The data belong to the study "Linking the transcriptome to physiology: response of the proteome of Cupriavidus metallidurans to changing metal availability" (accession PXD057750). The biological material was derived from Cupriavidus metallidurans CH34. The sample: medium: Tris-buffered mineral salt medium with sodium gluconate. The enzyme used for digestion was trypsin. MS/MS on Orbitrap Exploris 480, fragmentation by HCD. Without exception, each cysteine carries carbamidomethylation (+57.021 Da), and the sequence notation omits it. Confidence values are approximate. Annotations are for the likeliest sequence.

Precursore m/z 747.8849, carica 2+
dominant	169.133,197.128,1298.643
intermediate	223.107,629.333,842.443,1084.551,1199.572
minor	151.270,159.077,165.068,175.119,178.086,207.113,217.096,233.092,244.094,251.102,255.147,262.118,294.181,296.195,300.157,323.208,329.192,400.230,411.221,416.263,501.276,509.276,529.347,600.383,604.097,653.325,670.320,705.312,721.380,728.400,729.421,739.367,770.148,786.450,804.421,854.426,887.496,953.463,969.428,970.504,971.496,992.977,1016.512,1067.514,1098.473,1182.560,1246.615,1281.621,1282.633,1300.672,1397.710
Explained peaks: 169.133 [a2]; 175.119 [y1]; 197.128 [b2]; 255.147 [y2-NH3]; 296.195 [b3]; 329.192 [y3]; 400.230 [y4]; 411.221 [b4]; 501.276 [y5]; 629.333 [y6]; 653.325 [b6]; 728.400 [y7]; 739.367 [p-NH3^2+]; 842.443 [y8]; 953.463 [y9-NH3]; 970.504 [y9]; 1067.514 [y10-NH3]; 1084.551 [y10]; 1182.560 [y11-NH3]; 1199.572 [y11]; 1281.621 [y12-NH3]; 1282.633 [y12-NH3 isotope]; 1298.643 [y12]; 1397.710 [y13]
Call: PVVDNQNVQTAGPR (99%)
PTMs: none
Bond coverage: 12 of 13
Taxon: Cupriavidus metallidurans
Precursor neutral mass: 1493.755 Da
Residues whose order the peaks leave open: G12-P13